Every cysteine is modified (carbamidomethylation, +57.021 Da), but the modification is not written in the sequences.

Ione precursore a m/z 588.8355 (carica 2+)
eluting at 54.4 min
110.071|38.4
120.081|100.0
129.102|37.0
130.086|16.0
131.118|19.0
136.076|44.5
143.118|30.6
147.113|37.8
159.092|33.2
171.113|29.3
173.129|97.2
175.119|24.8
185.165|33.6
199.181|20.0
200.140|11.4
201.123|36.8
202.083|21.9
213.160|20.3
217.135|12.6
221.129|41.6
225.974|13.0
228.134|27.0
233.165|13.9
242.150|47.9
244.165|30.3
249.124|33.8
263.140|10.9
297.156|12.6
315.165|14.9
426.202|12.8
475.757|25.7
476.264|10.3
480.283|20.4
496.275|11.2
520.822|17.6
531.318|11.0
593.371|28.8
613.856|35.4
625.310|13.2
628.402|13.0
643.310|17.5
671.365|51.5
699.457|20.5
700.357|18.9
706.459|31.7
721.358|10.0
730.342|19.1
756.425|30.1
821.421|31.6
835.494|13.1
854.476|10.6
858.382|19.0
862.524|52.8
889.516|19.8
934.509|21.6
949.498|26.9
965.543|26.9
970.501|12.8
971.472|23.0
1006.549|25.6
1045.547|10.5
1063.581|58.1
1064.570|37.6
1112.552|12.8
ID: LGGNEILSFVK 99%
Molecular formula: C54H89N13O16 | Explained intensity: 27% | Cleavages seen: 8 of 10 | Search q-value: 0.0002 | Protein: Dolichol-phosphate mannosyltransferase subunit 1 (dpm1, A0A2U9C0I8) | Organism: Scophthalmus maximus | Neutral mass: 1175.656 Da | Order taken from the database: S8-V10
Assignments:
110.071|38.4 <none>
120.081|100.0 <Imm-F>
129.102|37.0 <y1-H2O>
130.086|16.0 <y1-NH3>
131.118|19.0 <none>
136.076|44.5 <none>
143.118|30.6 <a2>
147.113|37.8 <y1>
159.092|33.2 <none>
171.113|29.3 <b2>
173.129|97.2 <none>
175.119|24.8 <none>
185.165|33.6 <none>
199.181|20.0 <none>
200.140|11.4 <a3>
201.123|36.8 <none>
202.083|21.9 <none>
213.160|20.3 <none>
217.135|12.6 <none>
221.129|41.6 <none>
225.974|13.0 <none>
228.134|27.0 <b3>
233.165|13.9 <none>
242.150|47.9 <none>
244.165|30.3 <none>
249.124|33.8 <none>
263.140|10.9 <none>
297.156|12.6 <none>
315.165|14.9 <none>
426.202|12.8 <none>
475.757|25.7 <none>
476.264|10.3 <none>
480.283|20.4 <y4>
496.275|11.2 <none>
520.822|17.6 <none>
531.318|11.0 <none>
593.371|28.8 <y5>
613.856|35.4 <none>
625.310|13.2 <none>
628.402|13.0 <none>
643.310|17.5 <none>
671.365|51.5 <none>
699.457|20.5 <none>
700.357|18.9 <none>
706.459|31.7 <y6>
721.358|10.0 <none>
730.342|19.1 <none>
756.425|30.1 <none>
821.421|31.6 <none>
835.494|13.1 <y7>
854.476|10.6 <none>
858.382|19.0 <none>
862.524|52.8 <none>
889.516|19.8 <none>
934.509|21.6 <none>
949.498|26.9 <none>
965.543|26.9 <none>
970.501|12.8 <none>
971.472|23.0 <none>
1006.549|25.6 <y9>
1045.547|10.5 <none>
1063.581|58.1 <y10>
1064.570|37.6 <none>
1112.552|12.8 <none>

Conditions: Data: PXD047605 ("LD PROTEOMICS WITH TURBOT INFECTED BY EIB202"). The sample originates from Scophthalmus maximus. Conditions of this sample: material: liver lipid droplets; time: 48 hours post-injection; treatment: PBS injection (control). Digestion protease: trypsin. The mass spectrometer used was Q Exactive HF, with HCD as the fragmentation method.